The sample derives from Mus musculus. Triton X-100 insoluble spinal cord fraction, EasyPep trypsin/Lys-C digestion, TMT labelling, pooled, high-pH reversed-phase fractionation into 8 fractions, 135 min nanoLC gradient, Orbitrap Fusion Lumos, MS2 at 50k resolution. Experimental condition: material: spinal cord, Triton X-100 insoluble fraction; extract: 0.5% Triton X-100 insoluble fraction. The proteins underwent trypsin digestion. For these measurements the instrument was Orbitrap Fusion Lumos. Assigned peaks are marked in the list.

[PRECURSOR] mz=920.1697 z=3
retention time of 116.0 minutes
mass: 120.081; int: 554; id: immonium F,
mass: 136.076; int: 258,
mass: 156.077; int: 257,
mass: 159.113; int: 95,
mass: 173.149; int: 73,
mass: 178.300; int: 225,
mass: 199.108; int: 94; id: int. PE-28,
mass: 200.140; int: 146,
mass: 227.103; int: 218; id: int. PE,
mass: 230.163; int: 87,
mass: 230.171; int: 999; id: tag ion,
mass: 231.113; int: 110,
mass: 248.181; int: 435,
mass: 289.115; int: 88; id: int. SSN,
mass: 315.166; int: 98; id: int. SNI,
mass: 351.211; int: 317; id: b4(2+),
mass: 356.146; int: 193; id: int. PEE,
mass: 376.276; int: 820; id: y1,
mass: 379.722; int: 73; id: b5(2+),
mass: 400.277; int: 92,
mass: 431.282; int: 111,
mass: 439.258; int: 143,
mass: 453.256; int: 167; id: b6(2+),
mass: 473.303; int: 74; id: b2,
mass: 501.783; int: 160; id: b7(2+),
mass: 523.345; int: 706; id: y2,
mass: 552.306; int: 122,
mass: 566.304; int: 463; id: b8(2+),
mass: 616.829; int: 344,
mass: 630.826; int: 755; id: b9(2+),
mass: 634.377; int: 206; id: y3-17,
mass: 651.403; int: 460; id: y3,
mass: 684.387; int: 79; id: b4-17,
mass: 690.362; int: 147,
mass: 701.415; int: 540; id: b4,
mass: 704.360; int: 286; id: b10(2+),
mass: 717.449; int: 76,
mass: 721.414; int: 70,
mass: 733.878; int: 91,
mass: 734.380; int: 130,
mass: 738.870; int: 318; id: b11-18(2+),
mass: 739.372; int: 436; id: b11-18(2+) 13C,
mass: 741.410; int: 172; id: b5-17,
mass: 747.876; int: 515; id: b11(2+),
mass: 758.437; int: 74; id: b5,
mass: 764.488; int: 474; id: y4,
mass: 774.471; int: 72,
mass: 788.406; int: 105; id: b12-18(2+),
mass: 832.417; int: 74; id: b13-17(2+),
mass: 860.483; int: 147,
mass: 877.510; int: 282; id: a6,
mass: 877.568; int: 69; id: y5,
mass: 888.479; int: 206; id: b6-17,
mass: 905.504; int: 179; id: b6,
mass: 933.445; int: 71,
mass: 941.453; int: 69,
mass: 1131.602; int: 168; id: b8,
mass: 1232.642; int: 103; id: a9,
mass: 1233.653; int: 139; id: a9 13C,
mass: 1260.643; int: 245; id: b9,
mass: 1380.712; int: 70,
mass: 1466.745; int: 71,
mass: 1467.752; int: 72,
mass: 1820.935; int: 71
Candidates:
#1 (tmt)-SRLDGFPEEFSVSSNIIQFK(tmt) (confidence 99%)
Modifications: a TMT 6/10/11-plex tag on the N-terminus and a TMT 6/10/11-plex tag on K20
Molecular formula: C120[13C]8H198N28[15N]2O37
Theoretical neutral mass: 2757.4743 Da
Precursor mass error: +4.7 ppm
Share of listed intensity explained: 75%
Protein match: BTB/POZ domain-containing protein KCTD4 (Kctd4, Q9D7X1)
Position in protein: 178-197
Taxon: Mus musculus
Neutral mass: 2757.487 Da
Order not shown by the fragments: S1-R2, L3-D4, V12-N15